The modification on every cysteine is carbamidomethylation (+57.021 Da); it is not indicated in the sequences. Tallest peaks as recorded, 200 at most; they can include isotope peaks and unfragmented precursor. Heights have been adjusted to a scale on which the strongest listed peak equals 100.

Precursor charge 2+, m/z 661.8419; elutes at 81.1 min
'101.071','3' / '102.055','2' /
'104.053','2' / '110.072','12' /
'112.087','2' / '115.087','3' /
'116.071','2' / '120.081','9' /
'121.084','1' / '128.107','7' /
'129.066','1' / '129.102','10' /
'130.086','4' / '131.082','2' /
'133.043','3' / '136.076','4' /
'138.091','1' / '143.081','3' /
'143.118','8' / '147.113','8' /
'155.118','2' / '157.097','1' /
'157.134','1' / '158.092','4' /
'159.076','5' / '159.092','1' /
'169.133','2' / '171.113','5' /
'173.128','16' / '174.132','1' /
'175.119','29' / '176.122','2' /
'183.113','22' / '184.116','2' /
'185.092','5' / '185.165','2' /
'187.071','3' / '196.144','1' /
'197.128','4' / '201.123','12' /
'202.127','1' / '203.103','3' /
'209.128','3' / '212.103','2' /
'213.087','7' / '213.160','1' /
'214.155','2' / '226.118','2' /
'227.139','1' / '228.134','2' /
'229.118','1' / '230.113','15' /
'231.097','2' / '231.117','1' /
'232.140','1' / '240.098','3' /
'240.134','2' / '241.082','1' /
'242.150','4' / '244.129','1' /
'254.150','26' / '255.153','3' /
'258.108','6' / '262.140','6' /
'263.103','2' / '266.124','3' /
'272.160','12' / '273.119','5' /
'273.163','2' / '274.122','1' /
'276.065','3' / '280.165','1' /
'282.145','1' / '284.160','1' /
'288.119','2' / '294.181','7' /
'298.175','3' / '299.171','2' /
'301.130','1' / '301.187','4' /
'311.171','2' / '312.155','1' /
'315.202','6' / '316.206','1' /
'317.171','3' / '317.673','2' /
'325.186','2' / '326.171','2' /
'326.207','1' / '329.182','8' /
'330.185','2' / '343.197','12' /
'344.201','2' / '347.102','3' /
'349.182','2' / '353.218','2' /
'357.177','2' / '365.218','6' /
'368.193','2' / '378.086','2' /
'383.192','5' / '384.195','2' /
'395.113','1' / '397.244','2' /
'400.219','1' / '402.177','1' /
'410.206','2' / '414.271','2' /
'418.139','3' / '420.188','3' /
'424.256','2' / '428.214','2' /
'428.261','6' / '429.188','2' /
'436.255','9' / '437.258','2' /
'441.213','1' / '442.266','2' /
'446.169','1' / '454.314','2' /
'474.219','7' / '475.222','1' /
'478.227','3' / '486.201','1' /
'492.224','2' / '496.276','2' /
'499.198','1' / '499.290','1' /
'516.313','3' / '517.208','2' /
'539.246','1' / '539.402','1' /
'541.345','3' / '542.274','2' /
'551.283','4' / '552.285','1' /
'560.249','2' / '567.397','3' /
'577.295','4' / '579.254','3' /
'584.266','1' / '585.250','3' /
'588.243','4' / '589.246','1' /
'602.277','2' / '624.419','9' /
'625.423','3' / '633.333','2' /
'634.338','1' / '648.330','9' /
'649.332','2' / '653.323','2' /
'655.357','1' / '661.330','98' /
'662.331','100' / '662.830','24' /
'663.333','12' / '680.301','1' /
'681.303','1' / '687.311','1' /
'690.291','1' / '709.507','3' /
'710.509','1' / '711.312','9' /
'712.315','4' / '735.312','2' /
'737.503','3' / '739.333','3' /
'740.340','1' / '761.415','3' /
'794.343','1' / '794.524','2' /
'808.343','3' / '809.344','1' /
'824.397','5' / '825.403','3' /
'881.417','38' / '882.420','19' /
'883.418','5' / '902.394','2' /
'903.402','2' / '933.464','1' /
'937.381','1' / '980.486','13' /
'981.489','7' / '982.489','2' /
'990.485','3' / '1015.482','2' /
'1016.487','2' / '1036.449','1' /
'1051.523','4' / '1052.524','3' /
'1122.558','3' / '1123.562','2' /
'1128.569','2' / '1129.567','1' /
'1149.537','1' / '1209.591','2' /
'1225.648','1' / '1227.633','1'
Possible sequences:
#1 LSAAVGLCDAAFK: high
Calculated mass: 1321.6700 Da
Error: -0.6 ppm
Backbone bonds with an ion: 12 of 12
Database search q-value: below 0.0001
Observed mass: 1321.669 Da
Assigned peaks: 115.087: int(AA-CO), 120.081: imm F, 121.084: imm F iso1, 129.102: y1-H2O, 130.086: y1-NH3, 131.082: int(SA-CO), 133.043: imm C(cam), 143.081: int(AA), 143.118: int(AV-CO), 147.113: y1, 157.097: int(VG), 159.076: int(SA), 171.113: int(AV), 173.128: a2, 174.132: a2 iso1, 183.113: b2-H2O, 184.116: b2-H2O iso1, 187.071: int(DA), 201.123: b2, 202.127: b2 iso1, 212.103: int(SAA-H2O), 228.134: int(AVG), 230.113: int(SAA), 231.117: int(SAA) iso1, 242.150: int(AAV), 254.150: b3-H2O, 255.153: b3-H2O iso1, 258.108: int(DAA), 272.160: b3, 273.163: b3 iso1, 274.122: int(LC), 276.065: int(CD), 294.181: y2, 299.171: int(AAVG), 315.202: a4, 316.206: a4 iso1, 325.186: b4-H2O, 329.182: int(SAAV), 330.185: int(SAAV) iso1, 343.197: b4, 344.201: b4 iso1, 347.102: int(CDA), 365.218: y3, 414.271: a5, 418.139: int(CDAA), 424.256: b5-H2O, 436.255: y4, 437.258: y4 iso1, 441.213: y8++, 442.266: b5, 446.169: int(GLCD), 499.290: b6, 551.283: y5, 552.285: y5 iso1, 653.323: parent-NH3++, 711.312: y6, 712.315: y6 iso1, 824.397: y7, 825.403: y7 iso1, 881.417: y8, 882.420: y8 iso1, 883.418: y8 iso2, 980.486: y9, 981.489: y9 iso1, 982.489: y9 iso2, 1051.523: y10, 1052.524: y10 iso1, 1122.558: y11, 1123.562: y11 iso1, 1209.591: y12

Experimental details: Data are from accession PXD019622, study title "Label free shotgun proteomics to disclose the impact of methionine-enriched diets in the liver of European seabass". Material from Dicentrarchus labrax was analysed. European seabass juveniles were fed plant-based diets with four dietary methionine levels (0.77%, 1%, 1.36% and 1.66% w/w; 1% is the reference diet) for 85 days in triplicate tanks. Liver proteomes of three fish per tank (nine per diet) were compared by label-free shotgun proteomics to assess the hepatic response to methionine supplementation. Experimental condition: material: liver; time: 85 days of feeding. The protease used was trypsin. Acquisition instrument: Q Exactive.